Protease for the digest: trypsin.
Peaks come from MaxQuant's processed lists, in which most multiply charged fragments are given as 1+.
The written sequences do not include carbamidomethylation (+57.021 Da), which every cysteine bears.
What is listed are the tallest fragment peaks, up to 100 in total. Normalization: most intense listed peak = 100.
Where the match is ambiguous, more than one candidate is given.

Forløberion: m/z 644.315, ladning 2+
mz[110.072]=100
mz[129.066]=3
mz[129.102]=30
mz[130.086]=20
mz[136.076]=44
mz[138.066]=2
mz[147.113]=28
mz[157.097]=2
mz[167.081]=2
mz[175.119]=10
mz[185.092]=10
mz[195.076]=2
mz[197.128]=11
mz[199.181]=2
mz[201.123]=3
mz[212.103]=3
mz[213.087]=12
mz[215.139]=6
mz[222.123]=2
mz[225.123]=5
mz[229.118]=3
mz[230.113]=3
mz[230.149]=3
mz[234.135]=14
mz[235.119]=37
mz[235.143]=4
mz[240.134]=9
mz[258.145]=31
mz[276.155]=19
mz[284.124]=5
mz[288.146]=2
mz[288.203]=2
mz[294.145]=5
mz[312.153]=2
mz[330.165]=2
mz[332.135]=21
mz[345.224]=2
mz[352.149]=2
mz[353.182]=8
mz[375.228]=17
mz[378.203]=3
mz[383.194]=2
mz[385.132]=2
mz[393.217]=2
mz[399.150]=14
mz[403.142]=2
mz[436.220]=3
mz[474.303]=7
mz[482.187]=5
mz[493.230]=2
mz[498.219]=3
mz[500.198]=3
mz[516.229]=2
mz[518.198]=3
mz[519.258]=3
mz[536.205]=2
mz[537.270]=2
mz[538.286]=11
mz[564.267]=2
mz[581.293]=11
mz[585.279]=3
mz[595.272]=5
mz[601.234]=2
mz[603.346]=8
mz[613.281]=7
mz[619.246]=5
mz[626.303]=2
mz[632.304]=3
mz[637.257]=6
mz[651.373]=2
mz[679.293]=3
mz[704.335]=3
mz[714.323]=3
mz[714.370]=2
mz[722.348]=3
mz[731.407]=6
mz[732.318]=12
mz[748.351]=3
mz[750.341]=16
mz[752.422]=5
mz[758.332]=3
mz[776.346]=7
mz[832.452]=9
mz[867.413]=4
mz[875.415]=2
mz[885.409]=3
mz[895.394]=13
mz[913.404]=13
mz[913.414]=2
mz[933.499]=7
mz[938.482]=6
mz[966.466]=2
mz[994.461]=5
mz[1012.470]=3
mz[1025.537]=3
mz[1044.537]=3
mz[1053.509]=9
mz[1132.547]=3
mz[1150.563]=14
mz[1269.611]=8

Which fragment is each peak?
{"147.113": "y1 +K", "276.155": "y2 +E", "375.228": "y3 +V", "538.286": "y4 +Y", "651.373": "y5 +L", "752.422": "y6 +T", "938.482": "y8 +AD", "1053.509": "y9 +D", "1150.563": "y10 +P", "235.119": "b2 +HP", "536.205": "b5 +DAD", "637.257": "b6 +T", "750.341": "b7 +L", "913.404": "b8 +Y", "1012.470": "b9 +V", "129.102": "y1-18", "130.086": "y1-17", "258.145": "y2-18", "1132.547": "y10-18", "332.135": "b3-18", "518.198": "b5-18", "619.246": "b6-18", "895.394": "b8-18", "994.461": "b9-18", "722.348": "a7", "885.409": "a8", "185.092": "int. PD-28", "197.128": "int. TL-18", "201.123": "int. VE-28", "213.087": "int. PD", "215.139": "int. TL", "229.118": "int. VE", "284.124": "int. PDA", "312.153": "int. DTL-18", "330.165": "int. DTL", "378.203": "int. TLY", "399.150": "int. PDAD", "493.230": "int. DTLY", "500.198": "int. PDADT", "613.281": "int. PDADTL", "110.072": "immonium H", "136.076": "immonium Y"}

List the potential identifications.
* HPDADTLYVEK - 0.99

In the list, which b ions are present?
b2, b5, b6, b7, b8 and b9.

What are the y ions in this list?
y1, y2, y3, y4, y5, y6, y8, y9 and y10.